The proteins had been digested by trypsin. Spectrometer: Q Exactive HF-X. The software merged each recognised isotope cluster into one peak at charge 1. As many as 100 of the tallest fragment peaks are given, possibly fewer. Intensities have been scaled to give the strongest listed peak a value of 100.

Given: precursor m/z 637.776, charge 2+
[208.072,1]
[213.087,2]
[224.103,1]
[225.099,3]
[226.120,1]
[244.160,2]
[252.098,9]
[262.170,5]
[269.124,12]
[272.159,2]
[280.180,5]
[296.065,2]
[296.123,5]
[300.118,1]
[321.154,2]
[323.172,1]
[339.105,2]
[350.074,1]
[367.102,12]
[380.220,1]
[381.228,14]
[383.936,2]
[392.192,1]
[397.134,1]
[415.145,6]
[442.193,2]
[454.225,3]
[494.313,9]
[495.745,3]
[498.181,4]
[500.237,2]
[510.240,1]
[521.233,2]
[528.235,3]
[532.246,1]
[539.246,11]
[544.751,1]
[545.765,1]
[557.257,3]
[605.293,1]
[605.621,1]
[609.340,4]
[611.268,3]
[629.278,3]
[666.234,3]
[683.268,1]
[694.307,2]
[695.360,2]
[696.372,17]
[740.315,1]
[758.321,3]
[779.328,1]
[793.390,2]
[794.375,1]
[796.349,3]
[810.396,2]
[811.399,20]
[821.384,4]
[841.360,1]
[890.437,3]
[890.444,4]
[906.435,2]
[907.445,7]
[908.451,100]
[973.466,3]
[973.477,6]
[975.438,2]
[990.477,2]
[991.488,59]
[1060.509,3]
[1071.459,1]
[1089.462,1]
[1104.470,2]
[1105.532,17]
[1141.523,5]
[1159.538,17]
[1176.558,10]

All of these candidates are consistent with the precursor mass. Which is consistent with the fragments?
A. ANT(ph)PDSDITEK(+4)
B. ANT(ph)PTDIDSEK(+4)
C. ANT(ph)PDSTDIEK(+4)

Answer: A

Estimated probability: 99%
Matched peaks: internal-PD 213.087, y2-H2O 262.170, b3-H3PO4 269.124, y2 280.180, internal-NT(ph) 296.065, internal-PDS 300.118, a3 339.105, b3-NH3 350.074, b3 367.102, y3 381.228, internal-PDSD 415.145, y4 494.313, y5 609.340, internal-PDSDIT 629.278, b7-H3PO4 683.268, y6 696.372, y7-H2O 793.390, y7-NH3 794.375, b8-H3PO4 796.349, y7 811.399, y8-H2O 890.444, y8 908.451, y9-H3PO4 991.488, y9-H2O 1071.459, y9 1089.462, y10-H3PO4 1105.532